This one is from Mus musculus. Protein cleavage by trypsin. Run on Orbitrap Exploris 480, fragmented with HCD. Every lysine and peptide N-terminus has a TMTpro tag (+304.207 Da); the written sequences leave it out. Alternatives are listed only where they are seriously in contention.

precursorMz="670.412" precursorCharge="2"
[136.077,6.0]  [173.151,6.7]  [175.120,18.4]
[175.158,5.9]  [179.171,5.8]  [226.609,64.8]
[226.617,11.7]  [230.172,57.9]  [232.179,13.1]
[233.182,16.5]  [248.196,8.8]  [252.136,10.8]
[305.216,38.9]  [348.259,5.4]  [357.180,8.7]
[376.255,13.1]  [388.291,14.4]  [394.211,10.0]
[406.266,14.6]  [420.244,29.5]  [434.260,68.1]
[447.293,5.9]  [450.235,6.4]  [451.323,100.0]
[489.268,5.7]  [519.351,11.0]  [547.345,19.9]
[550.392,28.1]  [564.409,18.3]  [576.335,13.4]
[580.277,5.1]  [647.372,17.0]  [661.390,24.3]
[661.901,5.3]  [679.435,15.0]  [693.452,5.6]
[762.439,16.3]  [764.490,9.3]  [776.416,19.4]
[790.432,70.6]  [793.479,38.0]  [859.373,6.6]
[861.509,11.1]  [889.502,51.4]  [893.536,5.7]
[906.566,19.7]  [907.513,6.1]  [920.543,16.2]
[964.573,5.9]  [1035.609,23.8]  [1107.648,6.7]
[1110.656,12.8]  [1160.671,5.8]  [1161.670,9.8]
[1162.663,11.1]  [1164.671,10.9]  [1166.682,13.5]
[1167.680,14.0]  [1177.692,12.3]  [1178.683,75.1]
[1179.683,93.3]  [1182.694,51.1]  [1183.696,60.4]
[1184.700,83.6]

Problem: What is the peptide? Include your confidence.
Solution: AAEAELK
Probability correct: 0.99
Other possibilities: n/a

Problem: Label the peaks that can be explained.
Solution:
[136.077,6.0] [n/a]  [173.151,6.7] [n/a]  [175.120,18.4] [n/a]
[175.158,5.9] [n/a]  [179.171,5.8] [n/a]  [226.609,64.8] [n/a]
[226.617,11.7] [n/a]  [230.172,57.9] [n/a]  [232.179,13.1] [n/a]
[233.182,16.5] [n/a]  [248.196,8.8] [n/a]  [252.136,10.8] [n/a]
[305.216,38.9] [cleaved tag]  [348.259,5.4] [a1]  [357.180,8.7] [n/a]
[376.255,13.1] [b1]  [388.291,14.4] [n/a]  [394.211,10.0] [n/a]
[406.266,14.6] [n/a]  [420.244,29.5] [n/a]  [434.260,68.1] [n/a]
[447.293,5.9] [b2]  [450.235,6.4] [n/a]  [451.323,100.0] [y1]
[489.268,5.7] [n/a]  [519.351,11.0] [n/a]  [547.345,19.9] [n/a]
[550.392,28.1] [n/a]  [564.409,18.3] [y2]  [576.335,13.4] [b3]
[580.277,5.1] [n/a]  [647.372,17.0] [b4]  [661.390,24.3] [n/a]
[661.901,5.3] [precursor-NH3++]  [679.435,15.0] [n/a]  [693.452,5.6] [y3]
[762.439,16.3] [n/a]  [764.490,9.3] [y4]  [776.416,19.4] [b5]
[790.432,70.6] [n/a]  [793.479,38.0] [n/a]  [859.373,6.6] [n/a]
[861.509,11.1] [a6]  [889.502,51.4] [b6]  [893.536,5.7] [y5]
[906.566,19.7] [n/a]  [907.513,6.1] [n/a]  [920.543,16.2] [n/a]
[964.573,5.9] [y6]  [1035.609,23.8] [n/a]  [1107.648,6.7] [n/a]
[1110.656,12.8] [n/a]  [1160.671,5.8] [n/a]  [1161.670,9.8] [n/a]
[1162.663,11.1] [n/a]  [1164.671,10.9] [n/a]  [1166.682,13.5] [n/a]
[1167.680,14.0] [n/a]  [1177.692,12.3] [n/a]  [1178.683,75.1] [n/a]
[1179.683,93.3] [n/a]  [1182.694,51.1] [n/a]  [1183.696,60.4] [n/a]
[1184.700,83.6] [n/a]

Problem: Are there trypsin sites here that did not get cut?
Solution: No site was missed.